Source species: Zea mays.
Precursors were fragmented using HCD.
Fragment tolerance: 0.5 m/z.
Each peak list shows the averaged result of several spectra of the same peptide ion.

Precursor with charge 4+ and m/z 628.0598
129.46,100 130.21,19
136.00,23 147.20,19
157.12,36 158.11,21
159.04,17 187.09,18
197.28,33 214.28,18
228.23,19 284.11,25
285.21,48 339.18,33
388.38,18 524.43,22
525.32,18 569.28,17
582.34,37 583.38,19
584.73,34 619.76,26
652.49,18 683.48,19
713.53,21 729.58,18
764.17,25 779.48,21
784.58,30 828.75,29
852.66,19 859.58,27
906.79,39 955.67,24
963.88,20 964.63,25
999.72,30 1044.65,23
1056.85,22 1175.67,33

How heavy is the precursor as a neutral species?
Computed: 2508.210 Da. Method: (m/z − 1.00728) × 4.

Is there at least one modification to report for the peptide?
The answer is no.

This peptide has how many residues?
24 residues long.

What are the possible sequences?
GVQLNADGVETHLMMETTGHGALK [0.99]

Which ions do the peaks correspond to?
147.20 -> y1 +K, 388.38 -> y4 +GAL, 582.34 -> y6 +GH, 683.48 -> y7 +T, 784.58 -> y8 +T, 1044.65 -> y10 +ME, 1175.67 -> y11 +M, 713.53 -> y13 2+ +HL, 764.17 -> y14 2+ +T, 828.75 -> y15 2+ +E, 906.79 -> y17 2+ +GV, 963.88 -> y18 2+ +D, 999.72 -> y19 2+ +A, 1056.85 -> y20 2+ +N, 157.12 -> b2 +GV, 285.21 -> b3 +Q, 130.21 -> y1-NH3

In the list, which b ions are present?
b2 and b3.

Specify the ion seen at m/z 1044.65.
m/z 1044.65: y10, the last 10 residues (METTGHGALK), charge 1+.

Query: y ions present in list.
y1, y4, y6, y7, y8, y10, y11, y13, y14, y15, y17, y18, y19 and y20.